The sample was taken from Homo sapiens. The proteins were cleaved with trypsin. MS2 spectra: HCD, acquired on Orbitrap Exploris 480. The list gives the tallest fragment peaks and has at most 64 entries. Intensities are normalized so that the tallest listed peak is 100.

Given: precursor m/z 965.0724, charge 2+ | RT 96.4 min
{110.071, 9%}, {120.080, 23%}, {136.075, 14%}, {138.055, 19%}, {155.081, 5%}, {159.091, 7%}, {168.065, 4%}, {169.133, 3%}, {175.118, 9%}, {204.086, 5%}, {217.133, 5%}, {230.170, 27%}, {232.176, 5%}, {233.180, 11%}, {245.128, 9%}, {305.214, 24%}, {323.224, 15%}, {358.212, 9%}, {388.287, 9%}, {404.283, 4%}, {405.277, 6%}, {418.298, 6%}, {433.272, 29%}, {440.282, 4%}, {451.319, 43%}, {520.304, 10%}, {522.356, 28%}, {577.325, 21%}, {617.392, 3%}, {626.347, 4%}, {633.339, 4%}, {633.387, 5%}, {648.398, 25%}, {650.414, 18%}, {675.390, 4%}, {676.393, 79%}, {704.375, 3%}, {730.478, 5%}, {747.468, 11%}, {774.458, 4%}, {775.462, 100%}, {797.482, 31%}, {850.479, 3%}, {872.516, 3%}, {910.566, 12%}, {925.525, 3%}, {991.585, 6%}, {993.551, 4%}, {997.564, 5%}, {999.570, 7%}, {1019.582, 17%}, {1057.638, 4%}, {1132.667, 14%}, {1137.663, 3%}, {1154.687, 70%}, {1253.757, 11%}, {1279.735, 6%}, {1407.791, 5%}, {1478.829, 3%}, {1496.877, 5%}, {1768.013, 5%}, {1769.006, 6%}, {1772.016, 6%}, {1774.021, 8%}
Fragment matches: y1 +K(tmtpro) 451.319 | y2 +A 522.356 | y3 +Q 650.414 | y4 +F 797.482 | y5 +I 910.566 | y6 +F 1057.638 | y7 +P 1154.687 | y8 +V 1253.757 | y11 +SGV 1496.877 | b1 +(tmtpro)-Q 433.272 | b2 +S 520.304 | b3 +G 577.325 | b4 +V 676.393 | b5 +V 775.462 | b6 +P 872.516 | b7 +F 1019.582 | b8 +I 1132.667 | b9 +F 1279.735 | b10 +Q 1407.791 | b11 +A 1478.829 | y3-NH3 633.387 | y7-NH3 1137.663 | a1 405.277 | a4 648.398 | a5 747.468 | a7 991.585 | int PF-CO 217.133 | int PF 245.128 | int PFI 358.212 | int PFIFQ 633.339 | int PFIFQA 704.375 | Imm-F 120.080 | cleaved tag 305.214
Call: (tmtpro)-QSGVVPFIFQAK(tmtpro)
Reliability: 99%
Could also be: none in contention
Modified residues: a TMTpro tag on the N-terminus and a TMTpro tag on K12; Elemental formula: C79[13C]14H147N17[15N]4O22; Monoisotopic mass: 1928.1381 Da; Share of listed intensity explained: 74%; Bonds covered: 11 of 11; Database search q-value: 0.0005; Protein: Collagen alpha-3(VI) chain (COL6A3, P12111); Protein positions: 965-976; Species: Homo sapiens; Precursor neutral mass: 1928.130 Da; Order not fixed by the main ion series: none